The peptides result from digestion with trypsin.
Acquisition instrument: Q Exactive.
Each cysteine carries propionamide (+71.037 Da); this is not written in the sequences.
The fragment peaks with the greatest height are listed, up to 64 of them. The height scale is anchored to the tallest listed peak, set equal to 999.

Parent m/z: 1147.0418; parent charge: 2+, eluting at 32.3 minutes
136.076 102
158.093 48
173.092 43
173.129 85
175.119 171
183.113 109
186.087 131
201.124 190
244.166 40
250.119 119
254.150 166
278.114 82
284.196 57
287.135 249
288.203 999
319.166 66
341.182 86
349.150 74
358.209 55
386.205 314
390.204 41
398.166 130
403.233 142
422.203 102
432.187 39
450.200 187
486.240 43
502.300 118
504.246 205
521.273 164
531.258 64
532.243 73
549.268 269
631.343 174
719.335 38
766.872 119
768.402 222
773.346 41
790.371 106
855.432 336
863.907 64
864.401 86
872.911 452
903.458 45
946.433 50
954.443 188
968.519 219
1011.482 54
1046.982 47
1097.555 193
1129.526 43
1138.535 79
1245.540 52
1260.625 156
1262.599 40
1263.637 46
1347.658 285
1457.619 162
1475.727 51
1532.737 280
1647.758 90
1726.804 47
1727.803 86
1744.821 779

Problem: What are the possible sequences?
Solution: VTANYPDGQSYELSHEVDLR, 0.99

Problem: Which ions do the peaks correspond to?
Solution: y1 175.119; y2 288.203; y3 403.233; y4 502.300; y5 631.343; y6 768.402; y7 855.432; y8 968.519; y9 1097.555; y10 1260.625; y11 1347.658; y12 1475.727; y13 1532.737; y13++ 766.872; y14 1647.758; y15 1744.821; y15++ 872.911; y16++ 954.443; y18++ 1046.982; b2 201.124; b4 386.205; b5 549.268; b9 946.433; y1-NH3 158.093; y15-H2O 1726.804; y15-NH3 1727.803; y15-H2O++ 863.907; y15-NH3++ 864.401; b2-H2O 183.113; b3-H2O 254.150; b5-H2O 531.258; b5-NH3 532.243; a2 173.129; a3 244.166; a4 358.209; a5 521.273; p-NH3++ 1138.535; internal TA 173.092; internal AN 186.087; internal NY-CO 250.119; internal NY 278.114; internal TAN 287.135; internal ANY 349.150; internal PDGQ 398.166; internal TANY 450.200; immonium Y 136.076

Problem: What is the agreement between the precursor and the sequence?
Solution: We calculate m/z 1147.0402, so the error is +1.4 ppm.

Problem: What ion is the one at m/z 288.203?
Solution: m/z 288.203 is due to y2, that is, the last 2 residues (LR), charge 1+.